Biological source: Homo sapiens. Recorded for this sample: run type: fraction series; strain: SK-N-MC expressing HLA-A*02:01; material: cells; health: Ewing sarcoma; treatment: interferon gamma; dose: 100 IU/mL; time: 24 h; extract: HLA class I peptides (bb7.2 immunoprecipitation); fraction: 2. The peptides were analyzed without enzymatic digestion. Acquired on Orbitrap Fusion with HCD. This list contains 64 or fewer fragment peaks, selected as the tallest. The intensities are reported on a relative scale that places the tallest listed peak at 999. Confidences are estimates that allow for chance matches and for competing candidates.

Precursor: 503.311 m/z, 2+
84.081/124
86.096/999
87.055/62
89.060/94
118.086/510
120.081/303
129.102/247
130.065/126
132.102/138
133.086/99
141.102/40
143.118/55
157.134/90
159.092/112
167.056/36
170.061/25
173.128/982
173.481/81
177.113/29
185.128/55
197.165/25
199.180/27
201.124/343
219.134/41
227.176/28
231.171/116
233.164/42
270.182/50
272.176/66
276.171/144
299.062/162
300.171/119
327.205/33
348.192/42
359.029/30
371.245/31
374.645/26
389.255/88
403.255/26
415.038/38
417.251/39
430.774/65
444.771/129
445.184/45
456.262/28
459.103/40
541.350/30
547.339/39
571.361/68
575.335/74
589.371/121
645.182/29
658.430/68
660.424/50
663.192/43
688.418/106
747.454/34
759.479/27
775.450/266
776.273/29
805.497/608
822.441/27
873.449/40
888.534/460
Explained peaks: 118.086 [y1 +V] | 231.171 [y2 +L] | 417.251 [y3 +W] | 658.430 [y5 +KI] | 805.497 [y6 +F] | 403.255 [y6++] | 201.124 [b2 +SL] | 348.192 [b3 +F] | 589.371 [b5 +KI] | 775.450 [b6 +W] | 888.534 [b7 +L] | 444.771 [b7++] | 571.361 [b5-H2O] | 173.128 [a2] | 747.454 [a6] | 272.176 [internal IW-CO] | 276.171 [internal FK] | 300.171 [internal IW] | 389.255 [internal LFK] | 541.350 [internal KIWL] | 575.335 [internal FKIW] | 84.081 [K-NH3 immonium] | 86.096 [L/I immonium] | 120.081 [F immonium] | 159.092 [W immonium]
First choice: SLFKIWLV
Conf.: 0.99
Modified residues: none; Molecular formula: C52H80N10O10; Theoretical neutral mass: 1004.6059 Da; Intensity explained: 72%; Bonds covered: 5 of 7; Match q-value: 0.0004; Source protein: Kelch domain-containing protein 10 (KLHDC10, Q6PID8); Position in protein: 394-401; Taxon: Homo sapiens; Measured neutral mass: 1004.607 Da